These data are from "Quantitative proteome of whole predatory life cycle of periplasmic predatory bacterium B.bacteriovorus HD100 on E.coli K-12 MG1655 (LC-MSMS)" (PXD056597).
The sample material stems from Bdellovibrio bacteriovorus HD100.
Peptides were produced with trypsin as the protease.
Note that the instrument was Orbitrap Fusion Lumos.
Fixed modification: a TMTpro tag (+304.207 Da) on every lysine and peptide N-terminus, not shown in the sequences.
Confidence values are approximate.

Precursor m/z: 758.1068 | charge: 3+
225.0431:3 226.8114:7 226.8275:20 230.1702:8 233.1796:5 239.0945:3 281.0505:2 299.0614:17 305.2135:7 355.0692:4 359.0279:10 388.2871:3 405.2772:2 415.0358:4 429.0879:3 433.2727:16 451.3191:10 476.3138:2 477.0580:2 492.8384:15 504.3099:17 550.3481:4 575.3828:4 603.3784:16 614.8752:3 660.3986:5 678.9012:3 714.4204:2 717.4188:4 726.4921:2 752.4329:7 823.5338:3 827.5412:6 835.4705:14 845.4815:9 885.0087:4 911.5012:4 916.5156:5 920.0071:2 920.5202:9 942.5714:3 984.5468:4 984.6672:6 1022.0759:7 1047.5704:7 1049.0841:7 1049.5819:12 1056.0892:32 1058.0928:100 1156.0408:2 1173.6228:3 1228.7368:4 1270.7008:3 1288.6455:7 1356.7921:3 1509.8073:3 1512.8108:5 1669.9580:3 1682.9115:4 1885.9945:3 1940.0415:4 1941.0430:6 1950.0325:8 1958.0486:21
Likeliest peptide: QAVGGQAQEDTKK (confidence 99%)
Elemental formula: C79[13C]21H169N21[15N]6O31
Bond coverage: 11 of 12
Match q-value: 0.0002
Residues whose order the peaks leave open: T11-K12
Assignments:
* 305.2135 = tag ion
* 405.2772 = a1
* 433.2727 = b1
* 451.3191 = y1
* 476.3138 = a2
* 492.8384 = y3^2
* 504.3099 = b2
* 550.3481 = y4^2
* 575.3828 = a3
* 603.3784 = b3
* 614.8752 = y5^2
* 660.3986 = b4
* 678.9012 = y6^2
* 714.4204 = y7^2
* 717.4188 = b5
* 752.4329 = p-17^3
* 835.4705 = y10^2
* 845.4815 = b6
* 885.0087 = y11^2
* 911.5012 = b12^2
* 916.5156 = b7
* 920.5202 = y12^2
* 984.6672 = y3
* 1173.6228 = b9
* 1228.7368 = y5
* 1288.6455 = b10
* 1356.7921 = y6